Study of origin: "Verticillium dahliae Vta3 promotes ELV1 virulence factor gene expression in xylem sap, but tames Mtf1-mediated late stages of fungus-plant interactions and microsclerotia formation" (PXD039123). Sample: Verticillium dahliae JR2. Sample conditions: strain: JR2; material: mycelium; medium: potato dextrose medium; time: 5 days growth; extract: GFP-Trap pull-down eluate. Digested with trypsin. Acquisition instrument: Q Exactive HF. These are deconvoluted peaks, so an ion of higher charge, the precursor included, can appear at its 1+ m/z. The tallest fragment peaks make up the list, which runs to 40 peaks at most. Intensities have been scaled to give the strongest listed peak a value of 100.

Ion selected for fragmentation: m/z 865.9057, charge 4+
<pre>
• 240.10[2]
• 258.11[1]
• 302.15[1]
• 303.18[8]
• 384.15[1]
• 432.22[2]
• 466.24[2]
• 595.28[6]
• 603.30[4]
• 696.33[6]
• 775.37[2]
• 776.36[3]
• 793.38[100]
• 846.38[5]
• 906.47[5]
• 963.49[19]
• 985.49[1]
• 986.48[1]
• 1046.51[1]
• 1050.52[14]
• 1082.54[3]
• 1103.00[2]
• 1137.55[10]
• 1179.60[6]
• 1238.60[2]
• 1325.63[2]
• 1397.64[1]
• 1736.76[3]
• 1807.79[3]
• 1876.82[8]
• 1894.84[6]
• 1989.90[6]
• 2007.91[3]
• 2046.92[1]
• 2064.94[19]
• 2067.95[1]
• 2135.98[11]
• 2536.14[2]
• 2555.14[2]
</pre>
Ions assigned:
int. EQ-H2O	240.10
int. EQ	258.11
b6²⁺	302.15
y2	303.18
y3	432.22
b5	466.24
y4	595.28
b6	603.30
y5	696.33
y6-H2O	775.37
y6-NH3	776.36
y6	793.38
b9	846.38
y7	906.47
y8	963.49
y9	1050.52
b23-H2O²⁺	1103.00
y10	1137.55
y11	1238.60
y12	1325.63
b14	1397.64
b17	1736.76
b18	1807.79
b19-H2O	1876.82
b19	1894.84
b20-H2O	1989.90
b20	2007.91
b21-H2O	2046.92
b21	2064.94
b22	2135.98
b27	2555.14
Candidate sequences:
1. HASGLHGADSLSYTHSDASLGASTSSGLPTYEQR | 99%
Molecular formula: C145H222N44O55
Share of listed intensity explained: 94%
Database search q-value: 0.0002